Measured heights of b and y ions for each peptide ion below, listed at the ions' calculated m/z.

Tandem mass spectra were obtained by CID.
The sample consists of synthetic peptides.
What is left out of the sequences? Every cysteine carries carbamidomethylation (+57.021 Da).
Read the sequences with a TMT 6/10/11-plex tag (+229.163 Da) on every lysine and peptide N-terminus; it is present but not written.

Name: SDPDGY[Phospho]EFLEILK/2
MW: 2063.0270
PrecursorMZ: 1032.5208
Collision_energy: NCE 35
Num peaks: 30
317.20 3 b1
376.28 40 y1
432.23 89 b2
489.36 30 y2
529.28 2 b3
560.84 14 y7^2
602.44 22 y3
644.31 64 b4
682.36 1 y8^2
701.33 7 b5
710.87 4 y9^2
731.49 23 y4
768.38 100 y10^2
816.91 8 y11^2
844.57 12 y5
874.42 10 y12^2
944.36 12 b6
991.64 37 y6
1073.40 13 b7
1120.68 5 y7
1220.47 5 b8
1333.56 11 b9
1363.71 5 y8
1420.73 52 y9
1462.60 13 b10
1535.76 11 y10
1575.68 9 b11
1632.81 87 y11
1688.77 14 b12
1747.84 4 y12

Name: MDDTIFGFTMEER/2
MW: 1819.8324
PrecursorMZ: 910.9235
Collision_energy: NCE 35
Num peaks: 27
304.16 13 y2
361.21 14 b1
433.20 2 y3
435.19 3 y7^2
476.24 42 b2
508.73 4 y8^2
564.24 3 y4
565.27 3 y9^2
591.26 100 b3
665.29 9 y5
673.31 8 y11^2
692.31 22 b4
805.40 38 b5
812.36 6 y6
869.38 30 y7
952.46 24 b6
1009.49 17 b7
1016.45 34 y8
1129.53 13 y9
1156.55 14 b8
1230.58 98 y10
1257.60 8 b9
1345.61 38 y11
1388.64 4 b10
1460.64 20 y12
1517.69 20 b11
1646.73 20 b12

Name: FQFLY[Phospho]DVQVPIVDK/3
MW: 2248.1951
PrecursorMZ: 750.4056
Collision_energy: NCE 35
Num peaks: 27
352.23 2 y4^2
376.28 83 y1
377.24 14 b1
400.76 51 y5^2
450.29 14 y6^2
491.30 34 y2
505.30 10 b2
514.32 3 y7^2
563.86 8 y8^2
590.37 31 y3
621.37 19 y9^2
652.37 19 b3
703.46 44 y4
742.88 8 y10^2
765.45 10 b4
799.43 8 y11^2
800.51 100 y5
872.96 5 y12^2
899.58 12 y6
936.99 12 y13^2
1008.48 8 b5
1027.63 12 y7
1123.51 19 b6
1126.70 3 y8
1222.57 10 b7
1350.63 3 b8
1449.70 31 b9

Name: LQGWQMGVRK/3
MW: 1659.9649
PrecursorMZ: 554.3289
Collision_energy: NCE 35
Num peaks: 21
316.23 2 y3^2
343.25 30 b1
344.74 14 y4^2
376.28 40 y1
410.26 9 y5^2
471.31 21 b2
474.29 7 y6^2
528.33 30 b3
532.38 7 y2
567.33 7 y7^2
595.84 47 y8^2
643.36 14 b9^2
659.87 100 y9^2
688.47 5 y4
714.41 26 b4
819.51 5 y5
842.47 33 b5
973.51 9 b6
1030.53 7 b7
1129.60 5 b8
1190.67 2 y8

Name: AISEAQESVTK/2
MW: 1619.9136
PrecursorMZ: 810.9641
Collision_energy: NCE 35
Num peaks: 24
301.21 9 b1
376.28 76 y1
396.74 5 y5^2
414.29 27 b2
477.32 36 y2
496.28 6 y7^2
501.32 36 b3
560.81 8 y8^2
576.39 26 y3
630.37 40 b4
660.86 27 y10^2
663.42 73 y4
701.40 53 b5
792.47 100 y5
829.46 36 b6
920.53 32 y6
958.50 39 b7
991.56 62 y7
1045.54 27 b8
1120.60 21 y8
1144.60 6 b9
1207.64 34 y9
1245.65 18 b10
1320.72 5 y10

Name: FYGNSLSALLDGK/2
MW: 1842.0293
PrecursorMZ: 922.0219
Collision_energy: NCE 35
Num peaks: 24
376.28 5 y1
377.24 13 b1
433.30 100 y2
540.30 10 b2
548.32 16 y3
597.32 5 b3
661.41 16 y4
711.37 11 b4
774.49 15 y5
798.40 14 b5
845.53 12 y6
911.48 7 b6
932.56 16 y7
998.51 12 b7
1045.65 8 y8
1069.55 12 b8
1132.68 8 y9
1182.64 18 b9
1246.72 4 y10
1295.72 11 b10
1303.74 14 y11
1410.75 75 b11
1466.81 14 y12
1467.77 13 b12